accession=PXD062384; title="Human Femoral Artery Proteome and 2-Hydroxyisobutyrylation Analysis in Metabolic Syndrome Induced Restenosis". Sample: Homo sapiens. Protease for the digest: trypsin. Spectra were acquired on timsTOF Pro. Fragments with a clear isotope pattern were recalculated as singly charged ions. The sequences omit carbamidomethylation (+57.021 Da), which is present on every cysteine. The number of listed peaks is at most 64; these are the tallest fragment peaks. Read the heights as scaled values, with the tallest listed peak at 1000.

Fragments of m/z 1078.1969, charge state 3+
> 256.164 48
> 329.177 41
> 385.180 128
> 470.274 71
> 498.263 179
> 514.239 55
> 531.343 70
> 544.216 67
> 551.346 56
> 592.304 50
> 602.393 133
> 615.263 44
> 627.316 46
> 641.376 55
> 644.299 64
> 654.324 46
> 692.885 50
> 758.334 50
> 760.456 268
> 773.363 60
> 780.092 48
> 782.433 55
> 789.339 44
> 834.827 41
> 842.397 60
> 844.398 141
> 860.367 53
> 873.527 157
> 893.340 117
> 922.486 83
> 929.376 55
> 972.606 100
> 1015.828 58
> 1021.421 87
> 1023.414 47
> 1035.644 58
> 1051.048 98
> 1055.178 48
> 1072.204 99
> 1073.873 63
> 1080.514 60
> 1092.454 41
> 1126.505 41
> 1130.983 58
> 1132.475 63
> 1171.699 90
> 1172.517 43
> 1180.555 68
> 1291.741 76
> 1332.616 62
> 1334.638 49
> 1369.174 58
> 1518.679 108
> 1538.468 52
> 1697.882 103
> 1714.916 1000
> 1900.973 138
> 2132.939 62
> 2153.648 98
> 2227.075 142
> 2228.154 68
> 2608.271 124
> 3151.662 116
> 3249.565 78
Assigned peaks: y5 at 531.343 | y6 +A at 602.393 | y8 +SA at 760.456 | y9 +L at 873.527 | y10 +V at 972.606 | y12 +AQ at 1171.699 | y17 at 1714.916 | y18 2+ +E at 922.486 | y19 +G at 1900.973 | y21 2+ +SL at 1051.048 | b4 at 385.180 | b5 +I at 498.263 | b7 +QM(ox) at 773.363 | b8 +A at 844.398 | b10 +CQ at 1132.475 | b12 +SL at 1332.616 | b14 +GE at 1518.679 | b20 at 2132.939 | y13-H2O 2+ at 641.376 | y17-NH3 at 1697.882 | a5 at 470.274 | p-H2O 3+ at 1072.204 | int. PGCTQ at 544.216
First choice: ANQAIQM(ox)ACQSLGEPGCTQAQVLSAATIVAK
Confidence: 99%
Monoisotopic mass: 3231.5686 Da
Precursor error: +0.1 ppm
Explained intensity: 57%
Bond coverage: 15 of 30
Source protein: Talin-1 (TLN1, Q9Y490)
Precursor neutral mass: 3231.569 Da